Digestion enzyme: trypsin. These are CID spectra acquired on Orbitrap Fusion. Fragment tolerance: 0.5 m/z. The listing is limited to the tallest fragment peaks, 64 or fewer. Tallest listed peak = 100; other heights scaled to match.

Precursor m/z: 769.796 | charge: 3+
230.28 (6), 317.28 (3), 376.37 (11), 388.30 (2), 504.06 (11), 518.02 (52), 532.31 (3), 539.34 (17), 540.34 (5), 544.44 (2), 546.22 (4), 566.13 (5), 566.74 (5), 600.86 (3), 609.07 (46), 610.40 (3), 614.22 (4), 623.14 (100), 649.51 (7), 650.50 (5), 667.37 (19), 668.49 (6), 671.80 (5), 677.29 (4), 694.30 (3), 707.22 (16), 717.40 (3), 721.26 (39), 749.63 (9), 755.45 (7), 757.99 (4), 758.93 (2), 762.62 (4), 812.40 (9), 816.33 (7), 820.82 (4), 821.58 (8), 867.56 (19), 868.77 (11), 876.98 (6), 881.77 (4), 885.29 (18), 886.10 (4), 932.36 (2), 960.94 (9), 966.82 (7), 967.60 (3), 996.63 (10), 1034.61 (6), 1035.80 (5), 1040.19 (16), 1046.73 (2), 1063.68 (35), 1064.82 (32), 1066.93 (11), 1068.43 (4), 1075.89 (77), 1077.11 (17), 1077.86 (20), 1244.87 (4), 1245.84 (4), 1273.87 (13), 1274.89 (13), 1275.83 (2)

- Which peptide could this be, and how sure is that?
  [TMT6plex]-SAGTMK[TMT6plex]PLPVTVQYK[TMT6plex]
Estimated confidence: very strong, 99%

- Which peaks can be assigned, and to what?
  623.14 b8 2+, 518.02 b6 2+, 721.26 b10 2+, 1063.68 y7, 867.56 y5, 667.37 y3, 885.29 b13 2+, 539.34 y2, 1273.87 y9, 376.37 y1, 960.94 y13 2+, 1034.61 b6, 668.49 y3 iso1, 540.34 y2 iso1, 1035.80 b6 iso1, 677.29 b5, 1244.87 b8, 762.62 b11-H2O 2+, 546.22 b4, 881.77 y11 2+, 317.28 b1, 532.31 y7 2+, 388.30 b2

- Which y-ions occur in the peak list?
  y1, y2, y3, y5, y7, y9, y11 and y13.

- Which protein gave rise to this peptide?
  Translocon-associated protein subunit beta (PAPYR_460, A0ABQ8UXJ0), residues 116 to 130.

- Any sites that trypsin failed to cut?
  Zero.

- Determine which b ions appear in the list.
  b1, b2, b4, b5, b6, b8, b10 and b13.